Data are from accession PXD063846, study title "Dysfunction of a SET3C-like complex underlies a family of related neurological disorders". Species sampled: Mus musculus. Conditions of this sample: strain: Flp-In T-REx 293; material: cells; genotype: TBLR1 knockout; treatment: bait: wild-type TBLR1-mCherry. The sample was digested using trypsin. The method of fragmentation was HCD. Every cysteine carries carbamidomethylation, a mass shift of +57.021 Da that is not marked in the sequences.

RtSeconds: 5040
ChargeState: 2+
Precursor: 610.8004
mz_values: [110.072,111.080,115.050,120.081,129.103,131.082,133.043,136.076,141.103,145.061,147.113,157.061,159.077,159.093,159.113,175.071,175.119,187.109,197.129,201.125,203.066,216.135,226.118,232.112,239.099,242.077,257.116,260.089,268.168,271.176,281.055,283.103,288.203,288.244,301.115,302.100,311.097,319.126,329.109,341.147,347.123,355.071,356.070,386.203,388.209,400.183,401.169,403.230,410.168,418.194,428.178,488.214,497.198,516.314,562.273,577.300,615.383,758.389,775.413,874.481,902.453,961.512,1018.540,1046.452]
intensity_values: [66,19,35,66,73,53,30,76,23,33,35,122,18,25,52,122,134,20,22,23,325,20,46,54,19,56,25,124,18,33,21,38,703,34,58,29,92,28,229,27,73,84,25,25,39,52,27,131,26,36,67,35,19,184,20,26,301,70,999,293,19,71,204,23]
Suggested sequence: SDGSVCVLDLR
Assignment confidence: high, 99%
Mods: only the fixed ones; Monoisotopic mass: 1219.5867 Da; Neutral mass: 1219.586 Da; Specificity: one end was not made by the enzyme; Order not shown by the fragments: S1-D2
Ions assigned: 175.119 is y1, 288.203 is y2, 403.230 is y3, 516.314 is y4, 615.383 is y5, 775.413 is y6, 388.209 is y6^2, 874.481 is y7, 961.512 is y8, 1018.540 is y9, 203.066 is b2, 260.089 is b3, 347.123 is b4, 271.176 is y2-NH3, 386.203 is y3-NH3, 758.389 is y6-NH3, 242.077 is b3-H2O, 329.109 is b4-H2O, 428.178 is b5-H2O, 175.071 is a2, 319.126 is a4, 145.061 is int GS, 159.113 is int SV-CO, 187.109 is int SV, 488.214 is int CVLD, 133.043 is imm(C(cam))